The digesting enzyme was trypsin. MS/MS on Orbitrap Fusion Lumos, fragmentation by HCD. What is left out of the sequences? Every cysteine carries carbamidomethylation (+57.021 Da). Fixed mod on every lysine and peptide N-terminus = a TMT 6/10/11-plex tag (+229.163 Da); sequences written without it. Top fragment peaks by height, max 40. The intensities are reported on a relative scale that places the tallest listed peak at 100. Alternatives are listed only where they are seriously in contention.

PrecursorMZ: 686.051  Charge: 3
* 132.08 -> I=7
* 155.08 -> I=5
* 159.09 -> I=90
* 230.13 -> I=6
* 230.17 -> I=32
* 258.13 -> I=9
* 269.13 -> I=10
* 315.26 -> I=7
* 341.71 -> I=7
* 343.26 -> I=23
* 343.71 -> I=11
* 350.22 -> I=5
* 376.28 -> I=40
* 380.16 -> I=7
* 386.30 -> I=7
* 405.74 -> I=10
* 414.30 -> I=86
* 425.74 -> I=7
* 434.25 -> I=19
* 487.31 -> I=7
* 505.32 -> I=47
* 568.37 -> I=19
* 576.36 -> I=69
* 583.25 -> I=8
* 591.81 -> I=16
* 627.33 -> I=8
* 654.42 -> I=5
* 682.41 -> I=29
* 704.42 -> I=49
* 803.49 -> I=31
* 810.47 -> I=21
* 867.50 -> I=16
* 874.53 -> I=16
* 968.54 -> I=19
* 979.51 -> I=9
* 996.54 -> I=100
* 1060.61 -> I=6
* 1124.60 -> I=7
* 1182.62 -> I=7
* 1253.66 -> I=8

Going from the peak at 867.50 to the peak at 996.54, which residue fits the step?
The match is glutamate (E): gap 129.04, residue mass 129.04.

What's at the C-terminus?
It is lysine (K).

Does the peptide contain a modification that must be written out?
Yes. Modification list: deamidation on Q14.

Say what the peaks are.
155.08 is int(PG), 159.09 is imm W, 230.13 is int(WA-CO), 230.17 is intact tag, 258.13 is int(WA), 269.13 is int(PGN), 315.26 is a1, 343.26 is b1, 376.28 is y1, 386.30 is a2, 414.30 is b2, 487.31 is y2-H2O, 505.32 is y2, 568.37 is b4, 576.36 is y3, 583.25 is int(PGNQGE), 654.42 is a5, 682.41 is b5, 704.42 is y4, 803.49 is y5, 810.47 is b6, 867.50 is b7, 874.53 is y6, 968.54 is a8, 979.51 is b8-NH3, 996.54 is b8, 1060.61 is y7, 1182.62 is b9, 1253.66 is b10

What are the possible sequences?
LAPGNQGEWAVQAQ(+0.98)K [99%]